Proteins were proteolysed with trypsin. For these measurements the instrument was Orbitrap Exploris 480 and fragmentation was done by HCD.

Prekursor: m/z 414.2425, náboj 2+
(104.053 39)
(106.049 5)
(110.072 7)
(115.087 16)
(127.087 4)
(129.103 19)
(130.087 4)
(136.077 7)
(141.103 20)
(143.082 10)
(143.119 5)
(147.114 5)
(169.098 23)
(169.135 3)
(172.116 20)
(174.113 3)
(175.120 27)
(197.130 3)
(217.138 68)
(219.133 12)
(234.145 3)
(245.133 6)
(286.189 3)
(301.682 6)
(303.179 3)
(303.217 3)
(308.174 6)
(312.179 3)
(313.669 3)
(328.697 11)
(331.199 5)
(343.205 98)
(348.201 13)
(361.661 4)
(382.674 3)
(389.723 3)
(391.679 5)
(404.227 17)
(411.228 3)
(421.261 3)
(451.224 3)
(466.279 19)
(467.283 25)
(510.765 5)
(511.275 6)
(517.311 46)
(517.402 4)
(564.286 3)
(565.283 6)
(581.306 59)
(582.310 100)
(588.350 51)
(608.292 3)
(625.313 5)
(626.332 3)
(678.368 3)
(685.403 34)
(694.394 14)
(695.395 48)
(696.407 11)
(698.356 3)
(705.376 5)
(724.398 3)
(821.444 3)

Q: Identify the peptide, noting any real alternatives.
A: {"AAPALTQR": "99%"}

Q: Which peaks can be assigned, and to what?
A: 175.120 (y1) | 303.179 (y2) | 404.227 (y3) | 517.311 (y4) | 588.350 (y5) | 685.403 (y6) | 343.205 (y6++) | 143.082 (b2) | 115.087 (a2)

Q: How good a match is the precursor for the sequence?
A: The mass error is +5.2 ppm, as the calculated m/z is 414.2403.

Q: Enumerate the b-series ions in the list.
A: b2.

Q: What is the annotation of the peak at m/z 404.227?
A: m/z 404.227, ion y3, the last 3 residues (TQR), charge 1+.